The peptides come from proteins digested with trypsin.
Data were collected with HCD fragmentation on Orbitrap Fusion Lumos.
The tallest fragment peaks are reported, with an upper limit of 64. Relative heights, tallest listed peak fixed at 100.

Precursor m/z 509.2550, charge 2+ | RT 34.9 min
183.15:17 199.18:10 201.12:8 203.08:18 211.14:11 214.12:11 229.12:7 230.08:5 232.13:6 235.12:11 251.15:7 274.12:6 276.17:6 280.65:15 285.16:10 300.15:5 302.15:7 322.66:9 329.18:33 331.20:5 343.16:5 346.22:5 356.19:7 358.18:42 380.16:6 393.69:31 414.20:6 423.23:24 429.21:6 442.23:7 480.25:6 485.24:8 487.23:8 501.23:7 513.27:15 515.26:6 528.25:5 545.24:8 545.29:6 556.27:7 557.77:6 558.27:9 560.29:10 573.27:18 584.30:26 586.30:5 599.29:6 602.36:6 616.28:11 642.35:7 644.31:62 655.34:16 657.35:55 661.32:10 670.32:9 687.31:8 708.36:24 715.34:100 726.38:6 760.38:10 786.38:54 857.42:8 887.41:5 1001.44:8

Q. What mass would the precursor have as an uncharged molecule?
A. 1016.495 Da, i.e. (m/z − 1.00728) × 2.

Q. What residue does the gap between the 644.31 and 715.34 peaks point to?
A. The gap equals 71.03 and corresponds to alanine (A), which has a residue mass of 71.04.

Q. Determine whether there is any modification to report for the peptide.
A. Nope.

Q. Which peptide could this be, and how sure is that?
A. MAVEAAAAAAAA
Confidence: 99%
Close rivals: none

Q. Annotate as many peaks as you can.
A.
ion	m/z
y_3	232.13
b_2	203.08
b_3	302.15
b_6	573.27
b_7	644.31
b_8	715.34
b_9	786.38
b_10	857.42
y_3-H2O	214.12
y_4-H2O	285.16
internal AVE	300.15
internal EAAA	343.16
Probably co-isolated: TVKTDYPLIDNDPHFTR [z=4] - b_2 201.12, y_2 276.17, y_3 423.23, b_5 545.29, y_4 560.29, y_5 657.35, b_6 708.36, y_8 1001.44